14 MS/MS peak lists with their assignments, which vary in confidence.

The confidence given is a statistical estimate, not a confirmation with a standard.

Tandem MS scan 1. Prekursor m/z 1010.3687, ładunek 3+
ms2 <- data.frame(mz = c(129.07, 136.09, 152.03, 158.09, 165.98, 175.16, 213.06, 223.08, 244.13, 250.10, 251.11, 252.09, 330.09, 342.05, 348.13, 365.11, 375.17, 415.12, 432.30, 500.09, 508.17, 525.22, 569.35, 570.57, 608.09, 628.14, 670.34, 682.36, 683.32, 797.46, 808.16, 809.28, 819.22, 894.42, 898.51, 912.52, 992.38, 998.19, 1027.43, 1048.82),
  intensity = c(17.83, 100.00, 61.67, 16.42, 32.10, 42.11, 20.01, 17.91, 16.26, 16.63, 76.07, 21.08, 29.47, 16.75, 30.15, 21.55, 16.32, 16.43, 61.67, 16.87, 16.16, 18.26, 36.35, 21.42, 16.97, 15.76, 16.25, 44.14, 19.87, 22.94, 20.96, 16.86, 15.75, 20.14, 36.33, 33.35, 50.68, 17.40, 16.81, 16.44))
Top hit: LHNENAEMDS(+79.97)DSSS(+79.97)S(+79.97)GTETDLHGSLR
P(correct): 10%
Close rivals: LHNENAEMDSDS(+79.97)SS(+79.97)S(+79.97)GTETDLHGSLR (prob. 5%); LHNENAEMDS(+79.97)DS(+79.97)SSS(+79.97)GTETDLHGSLR (prob. 5%); LHNENAEMDSDSS(+79.97)S(+79.97)S(+79.97)GTETDLHGSLR (prob. 5%)
The site of the modification is ambiguous.
Interpreted peaks for the first candidate:
m/z 251.11: b2
m/z 432.30: y4
m/z 682.36: y6
m/z 175.16: y1
m/z 569.35: y5
m/z 898.51: y8
m/z 797.46: y7
m/z 365.11: b3
m/z 808.16: y21+++
m/z 683.32: y6 iso1
m/z 223.08: a2
m/z 1027.43: y9
m/z 158.09: y1-NH3
m/z 375.17: y3

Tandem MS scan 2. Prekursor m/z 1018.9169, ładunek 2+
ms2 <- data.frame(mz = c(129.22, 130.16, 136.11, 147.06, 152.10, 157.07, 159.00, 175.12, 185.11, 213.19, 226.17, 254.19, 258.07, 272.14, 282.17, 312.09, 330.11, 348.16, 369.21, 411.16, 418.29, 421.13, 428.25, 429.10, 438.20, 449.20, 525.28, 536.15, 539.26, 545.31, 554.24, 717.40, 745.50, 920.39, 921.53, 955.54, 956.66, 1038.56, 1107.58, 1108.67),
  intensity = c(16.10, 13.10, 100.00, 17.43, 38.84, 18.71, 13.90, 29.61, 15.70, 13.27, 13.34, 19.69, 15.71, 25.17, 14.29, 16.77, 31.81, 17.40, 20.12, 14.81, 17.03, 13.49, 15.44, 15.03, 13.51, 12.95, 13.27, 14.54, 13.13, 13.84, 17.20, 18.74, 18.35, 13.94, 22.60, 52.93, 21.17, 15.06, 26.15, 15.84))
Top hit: no peptide assigned

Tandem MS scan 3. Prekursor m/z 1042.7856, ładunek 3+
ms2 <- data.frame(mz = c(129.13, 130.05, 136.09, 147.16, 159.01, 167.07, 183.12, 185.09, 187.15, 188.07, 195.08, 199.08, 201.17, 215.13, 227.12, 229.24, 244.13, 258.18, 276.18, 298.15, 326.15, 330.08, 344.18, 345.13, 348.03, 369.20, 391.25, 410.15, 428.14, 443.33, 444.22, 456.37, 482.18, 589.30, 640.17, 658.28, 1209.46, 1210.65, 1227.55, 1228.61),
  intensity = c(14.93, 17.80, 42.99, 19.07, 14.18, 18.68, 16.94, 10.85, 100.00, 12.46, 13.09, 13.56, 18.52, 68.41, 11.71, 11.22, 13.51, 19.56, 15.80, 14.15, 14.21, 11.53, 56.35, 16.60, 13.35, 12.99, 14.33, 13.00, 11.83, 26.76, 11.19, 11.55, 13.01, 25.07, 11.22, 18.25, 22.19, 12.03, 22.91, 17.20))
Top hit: unidentified

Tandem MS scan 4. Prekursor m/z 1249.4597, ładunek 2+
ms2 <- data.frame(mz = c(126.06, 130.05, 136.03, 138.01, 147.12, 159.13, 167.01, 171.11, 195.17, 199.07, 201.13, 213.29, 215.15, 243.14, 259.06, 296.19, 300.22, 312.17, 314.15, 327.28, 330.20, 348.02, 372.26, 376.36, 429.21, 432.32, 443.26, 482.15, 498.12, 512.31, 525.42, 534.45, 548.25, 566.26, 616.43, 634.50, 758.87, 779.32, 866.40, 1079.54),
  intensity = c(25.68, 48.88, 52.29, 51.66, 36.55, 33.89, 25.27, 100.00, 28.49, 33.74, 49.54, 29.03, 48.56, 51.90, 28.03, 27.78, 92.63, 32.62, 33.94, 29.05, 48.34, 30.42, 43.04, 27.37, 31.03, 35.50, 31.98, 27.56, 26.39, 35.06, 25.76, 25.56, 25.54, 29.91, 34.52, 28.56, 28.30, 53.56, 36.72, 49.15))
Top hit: no confident match

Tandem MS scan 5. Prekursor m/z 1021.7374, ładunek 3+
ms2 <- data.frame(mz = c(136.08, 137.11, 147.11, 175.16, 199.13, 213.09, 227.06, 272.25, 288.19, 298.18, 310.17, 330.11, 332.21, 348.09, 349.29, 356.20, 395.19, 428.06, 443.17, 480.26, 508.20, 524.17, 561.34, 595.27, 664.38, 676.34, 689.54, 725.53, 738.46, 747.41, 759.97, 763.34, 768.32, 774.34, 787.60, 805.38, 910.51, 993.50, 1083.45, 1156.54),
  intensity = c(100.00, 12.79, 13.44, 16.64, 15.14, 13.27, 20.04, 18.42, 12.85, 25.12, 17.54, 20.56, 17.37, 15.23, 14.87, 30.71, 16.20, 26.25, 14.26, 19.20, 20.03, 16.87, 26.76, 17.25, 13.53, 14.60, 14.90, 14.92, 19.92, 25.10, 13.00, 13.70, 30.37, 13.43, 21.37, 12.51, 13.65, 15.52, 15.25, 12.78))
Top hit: unidentified

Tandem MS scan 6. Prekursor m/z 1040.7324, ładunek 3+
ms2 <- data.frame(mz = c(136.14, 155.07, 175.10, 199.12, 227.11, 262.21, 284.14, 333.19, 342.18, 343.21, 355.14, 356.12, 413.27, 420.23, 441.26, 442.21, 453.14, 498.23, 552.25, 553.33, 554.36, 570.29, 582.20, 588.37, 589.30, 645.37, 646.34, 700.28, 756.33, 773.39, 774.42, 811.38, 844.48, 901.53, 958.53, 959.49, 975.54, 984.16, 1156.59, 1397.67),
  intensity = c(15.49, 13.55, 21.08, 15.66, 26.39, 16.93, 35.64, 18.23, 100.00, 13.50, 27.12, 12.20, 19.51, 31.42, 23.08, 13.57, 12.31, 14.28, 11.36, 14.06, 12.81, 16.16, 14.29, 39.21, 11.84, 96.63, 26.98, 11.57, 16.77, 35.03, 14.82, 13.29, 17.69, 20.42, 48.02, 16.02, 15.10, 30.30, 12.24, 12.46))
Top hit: not identified

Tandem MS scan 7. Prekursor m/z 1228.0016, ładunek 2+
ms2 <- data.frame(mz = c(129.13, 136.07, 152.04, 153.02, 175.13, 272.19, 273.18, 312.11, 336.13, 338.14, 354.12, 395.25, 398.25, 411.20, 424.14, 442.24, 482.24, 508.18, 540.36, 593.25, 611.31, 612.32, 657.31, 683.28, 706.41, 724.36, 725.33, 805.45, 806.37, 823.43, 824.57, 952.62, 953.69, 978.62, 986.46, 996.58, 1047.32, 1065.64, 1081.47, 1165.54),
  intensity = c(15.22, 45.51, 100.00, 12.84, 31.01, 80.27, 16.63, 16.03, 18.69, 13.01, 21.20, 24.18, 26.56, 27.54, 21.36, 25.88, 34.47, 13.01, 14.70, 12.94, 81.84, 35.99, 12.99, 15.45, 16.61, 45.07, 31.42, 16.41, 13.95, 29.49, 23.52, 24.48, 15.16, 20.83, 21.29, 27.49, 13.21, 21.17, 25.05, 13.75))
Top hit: no confident match

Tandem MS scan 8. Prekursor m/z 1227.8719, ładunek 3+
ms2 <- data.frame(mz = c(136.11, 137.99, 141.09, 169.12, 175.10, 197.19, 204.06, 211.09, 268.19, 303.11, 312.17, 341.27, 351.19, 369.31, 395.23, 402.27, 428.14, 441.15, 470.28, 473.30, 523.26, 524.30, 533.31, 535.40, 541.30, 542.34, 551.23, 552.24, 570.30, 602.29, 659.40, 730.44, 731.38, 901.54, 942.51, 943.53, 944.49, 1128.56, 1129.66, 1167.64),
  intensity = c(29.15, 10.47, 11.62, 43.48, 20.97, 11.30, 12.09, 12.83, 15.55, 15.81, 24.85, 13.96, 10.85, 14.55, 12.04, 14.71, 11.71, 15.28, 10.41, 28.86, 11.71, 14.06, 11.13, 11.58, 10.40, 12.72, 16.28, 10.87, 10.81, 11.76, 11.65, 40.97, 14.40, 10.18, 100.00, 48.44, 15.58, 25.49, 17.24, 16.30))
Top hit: unassigned

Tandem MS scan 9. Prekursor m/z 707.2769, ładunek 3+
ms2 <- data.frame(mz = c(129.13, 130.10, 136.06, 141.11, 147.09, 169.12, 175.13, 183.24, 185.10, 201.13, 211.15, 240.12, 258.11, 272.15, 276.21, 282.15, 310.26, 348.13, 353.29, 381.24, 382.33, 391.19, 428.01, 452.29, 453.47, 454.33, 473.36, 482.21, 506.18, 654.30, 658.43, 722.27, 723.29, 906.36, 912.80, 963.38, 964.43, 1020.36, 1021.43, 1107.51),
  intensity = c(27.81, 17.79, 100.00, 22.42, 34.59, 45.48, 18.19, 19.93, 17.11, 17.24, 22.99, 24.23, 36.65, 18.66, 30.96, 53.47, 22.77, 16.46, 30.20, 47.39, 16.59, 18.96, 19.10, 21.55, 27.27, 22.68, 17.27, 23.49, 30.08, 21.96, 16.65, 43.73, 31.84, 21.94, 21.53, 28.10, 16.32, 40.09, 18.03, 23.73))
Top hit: APLVASDSSSSGGS(+79.97)DSEDDEK
P(correct): 80%
Close rivals: APLVASDSSSSGGSDS(+79.97)EDDEK (prob. 5%)
The site of the modification is ambiguous.
Interpreted peaks for the first candidate:
m/z 282.15: b3
m/z 381.24: b4
m/z 169.12: b2
m/z 722.27: y6
m/z 1020.36: y10-H3PO4
m/z 258.11: y2-H2O
m/z 147.09: y1
m/z 276.21: y2
m/z 353.29: a4
m/z 506.18: y4
m/z 963.38: y9-H3PO4
m/z 129.13: y1-H2O
m/z 482.21: y9-H3PO4++
m/z 141.11: a2
m/z 654.30: b7
m/z 906.36: y8-H3PO4
m/z 452.29: b5
m/z 391.19: y3
m/z 1021.43: y10-H3PO4 iso1
m/z 382.33: b4 iso1
m/z 964.43: y9-H3PO4 iso1

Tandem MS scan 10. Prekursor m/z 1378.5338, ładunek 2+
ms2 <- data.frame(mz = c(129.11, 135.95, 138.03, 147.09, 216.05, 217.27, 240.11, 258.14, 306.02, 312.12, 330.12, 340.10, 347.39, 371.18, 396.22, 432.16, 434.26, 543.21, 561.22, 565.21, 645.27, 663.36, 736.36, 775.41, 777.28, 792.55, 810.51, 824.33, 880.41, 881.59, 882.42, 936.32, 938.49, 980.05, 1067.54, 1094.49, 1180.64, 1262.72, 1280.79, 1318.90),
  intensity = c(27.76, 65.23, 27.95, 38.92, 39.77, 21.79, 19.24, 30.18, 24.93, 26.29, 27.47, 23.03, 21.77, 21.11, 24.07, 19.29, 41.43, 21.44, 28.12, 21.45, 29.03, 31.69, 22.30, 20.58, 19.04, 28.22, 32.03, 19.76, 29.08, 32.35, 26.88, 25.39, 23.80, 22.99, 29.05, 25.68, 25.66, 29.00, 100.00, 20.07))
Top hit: SQSEEQS(+79.97)EASS(+79.97)EHLEQFTQSAEK
P(correct): 40%
Close rivals: SQSEEQSEAS(+79.97)S(+79.97)EHLEQFTQSAEK (prob. 30%); SQSEEQS(+79.97)EAS(+79.97)SEHLEQFTQSAEK (prob. 25%)
The site of the modification is ambiguous.
Interpreted peaks for the first candidate:
m/z 434.26: y4
m/z 216.05: b2
m/z 147.09: y1
m/z 810.51: y7
m/z 663.36: y6
m/z 258.14: y2-H2O
m/z 1067.54: y9
m/z 645.27: y6-H2O
m/z 561.22: b5
m/z 129.11: y1-H2O
m/z 330.12: y3-NH3
m/z 1180.64: y10
m/z 938.49: y8
m/z 347.39: y3
m/z 543.21: b5-H2O
m/z 432.16: b4

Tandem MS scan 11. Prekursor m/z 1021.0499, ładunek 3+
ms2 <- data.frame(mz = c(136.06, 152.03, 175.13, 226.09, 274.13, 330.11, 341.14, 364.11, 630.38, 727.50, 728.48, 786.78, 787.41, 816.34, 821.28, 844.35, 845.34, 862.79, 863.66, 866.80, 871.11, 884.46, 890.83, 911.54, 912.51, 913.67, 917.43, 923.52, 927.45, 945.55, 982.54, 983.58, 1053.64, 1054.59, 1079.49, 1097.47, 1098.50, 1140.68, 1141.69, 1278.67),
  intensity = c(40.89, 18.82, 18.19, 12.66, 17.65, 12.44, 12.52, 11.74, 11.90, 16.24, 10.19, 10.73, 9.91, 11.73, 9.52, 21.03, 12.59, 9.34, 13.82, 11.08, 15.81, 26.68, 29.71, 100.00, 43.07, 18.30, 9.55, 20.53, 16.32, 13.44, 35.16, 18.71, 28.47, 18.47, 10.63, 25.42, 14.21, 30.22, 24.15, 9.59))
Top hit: S(+79.97)RDESASETS(+79.97)T(+79.97)PS(+79.97)EHSAAPSPQVEVR
P(correct): 30%
Close rivals: S(+79.97)RDESASET(+79.97)ST(+79.97)PS(+79.97)EHSAAPSPQVEVR (prob. 10%); S(+79.97)RDES(+79.97)ASETST(+79.97)PS(+79.97)EHSAAPSPQVEVR (prob. 10%)
The site of the modification is ambiguous.
Interpreted peaks for the first candidate:
m/z 911.54: y8
m/z 912.51: y8 iso1
m/z 982.54: y9
m/z 1140.68: y11
m/z 1053.64: y10
m/z 1141.69: y11 iso1
m/z 844.35: b8-H3PO4
m/z 983.58: y9 iso1
m/z 1054.59: y10 iso1
m/z 175.13: y1
m/z 274.13: y2
m/z 727.50: y6
m/z 226.09: b2-H3PO4
m/z 845.34: b8-H3PO4 iso1
m/z 341.14: b3-H3PO4
m/z 630.38: y5
m/z 364.11: b6++ or y6++
m/z 787.41: y14++
m/z 917.43: y16-H2O++

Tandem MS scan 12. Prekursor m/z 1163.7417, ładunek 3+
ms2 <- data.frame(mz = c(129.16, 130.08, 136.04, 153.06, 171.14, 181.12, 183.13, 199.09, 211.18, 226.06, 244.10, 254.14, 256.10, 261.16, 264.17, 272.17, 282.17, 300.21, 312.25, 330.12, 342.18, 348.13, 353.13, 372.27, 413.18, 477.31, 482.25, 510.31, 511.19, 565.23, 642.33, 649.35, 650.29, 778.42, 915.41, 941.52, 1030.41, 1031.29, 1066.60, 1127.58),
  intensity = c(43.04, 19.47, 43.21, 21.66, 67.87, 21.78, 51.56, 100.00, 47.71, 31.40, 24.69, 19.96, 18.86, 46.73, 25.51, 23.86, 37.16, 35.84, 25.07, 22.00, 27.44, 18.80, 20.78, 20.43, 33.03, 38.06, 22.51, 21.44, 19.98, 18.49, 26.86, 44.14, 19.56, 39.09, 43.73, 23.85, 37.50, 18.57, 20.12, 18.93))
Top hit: not identified

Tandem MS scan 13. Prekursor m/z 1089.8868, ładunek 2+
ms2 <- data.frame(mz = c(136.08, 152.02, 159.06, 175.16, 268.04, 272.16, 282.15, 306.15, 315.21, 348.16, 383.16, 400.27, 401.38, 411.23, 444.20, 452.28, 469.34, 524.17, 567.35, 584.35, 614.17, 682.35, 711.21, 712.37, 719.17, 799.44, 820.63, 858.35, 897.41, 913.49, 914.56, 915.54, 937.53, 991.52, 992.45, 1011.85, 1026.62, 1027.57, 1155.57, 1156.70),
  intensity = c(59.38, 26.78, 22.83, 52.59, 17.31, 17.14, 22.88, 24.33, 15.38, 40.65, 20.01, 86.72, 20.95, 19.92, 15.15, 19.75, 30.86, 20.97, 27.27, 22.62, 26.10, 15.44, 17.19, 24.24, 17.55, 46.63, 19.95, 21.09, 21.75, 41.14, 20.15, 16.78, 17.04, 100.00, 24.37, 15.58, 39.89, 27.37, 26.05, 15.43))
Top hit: no peptide assigned

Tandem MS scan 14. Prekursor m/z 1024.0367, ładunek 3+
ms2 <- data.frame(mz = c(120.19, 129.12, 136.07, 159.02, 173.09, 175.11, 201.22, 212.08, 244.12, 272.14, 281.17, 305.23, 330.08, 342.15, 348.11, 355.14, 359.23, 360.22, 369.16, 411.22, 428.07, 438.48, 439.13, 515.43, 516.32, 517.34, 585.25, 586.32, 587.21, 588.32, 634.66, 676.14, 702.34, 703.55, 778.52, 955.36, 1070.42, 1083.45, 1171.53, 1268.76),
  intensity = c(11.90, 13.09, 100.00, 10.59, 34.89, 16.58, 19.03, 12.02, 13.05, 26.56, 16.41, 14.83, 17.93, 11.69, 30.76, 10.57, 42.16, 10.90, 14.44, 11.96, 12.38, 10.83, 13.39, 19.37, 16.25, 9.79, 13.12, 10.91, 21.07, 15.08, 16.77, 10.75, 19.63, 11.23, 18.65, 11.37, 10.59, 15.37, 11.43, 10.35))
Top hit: no peptide assigned

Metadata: Biological source: Mus musculus. MS used: Orbitrap Fusion Lumos. Expect fragment mass errors of up to 0.5 m/z.